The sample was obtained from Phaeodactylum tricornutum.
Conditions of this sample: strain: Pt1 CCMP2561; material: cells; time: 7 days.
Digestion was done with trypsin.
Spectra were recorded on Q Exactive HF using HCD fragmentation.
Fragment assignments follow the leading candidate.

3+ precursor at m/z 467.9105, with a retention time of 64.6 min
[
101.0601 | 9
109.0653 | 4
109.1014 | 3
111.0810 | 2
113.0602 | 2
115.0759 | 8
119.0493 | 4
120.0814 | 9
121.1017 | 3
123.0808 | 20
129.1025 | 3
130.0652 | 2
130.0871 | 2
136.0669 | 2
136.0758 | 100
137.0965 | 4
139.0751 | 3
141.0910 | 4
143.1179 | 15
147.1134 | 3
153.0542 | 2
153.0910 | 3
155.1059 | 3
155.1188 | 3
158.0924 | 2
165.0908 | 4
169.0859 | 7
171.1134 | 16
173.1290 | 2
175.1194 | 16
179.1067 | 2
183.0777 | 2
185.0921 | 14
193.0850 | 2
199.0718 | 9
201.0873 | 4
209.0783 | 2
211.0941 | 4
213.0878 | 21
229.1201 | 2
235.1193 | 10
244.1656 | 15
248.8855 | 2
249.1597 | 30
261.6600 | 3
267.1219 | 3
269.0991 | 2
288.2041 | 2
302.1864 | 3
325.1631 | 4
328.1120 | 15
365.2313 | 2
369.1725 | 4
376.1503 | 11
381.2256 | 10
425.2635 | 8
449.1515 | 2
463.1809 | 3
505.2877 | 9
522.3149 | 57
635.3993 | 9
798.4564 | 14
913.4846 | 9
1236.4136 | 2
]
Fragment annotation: y1 +R = 175.1194, y2 +L = 288.2041, y3 +H = 425.2635, y4 +P = 522.3149, y4++ = 261.6600, y5 +L = 635.3993, y6 +Y = 798.4564, y7 +D = 913.4846, y1-NH3 = 158.0924, y4-NH3 = 505.2877, a2 = 249.1597, DP-CO internal = 185.0921, DP internal = 213.0878, LD internal = 229.1201, PH internal = 235.1193, DPD internal = 328.1120, PDY internal = 376.1503, Y immonium = 136.0758
Match: YLDPDYLPHLR - near certain, 99%
Modifications: none | Chemical formula: C66H96N16O18 | Calculated monoisotopic mass: 1400.7089 Da | Explained intensity: 60% | Backbone bonds with an ion: 7 of 10 | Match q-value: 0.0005 | From protein: FAS1 domain-containing protein (PHATR_10261, B5Y5J0) | Protein positions: 66-76 | Order taken from the database: Y1-P4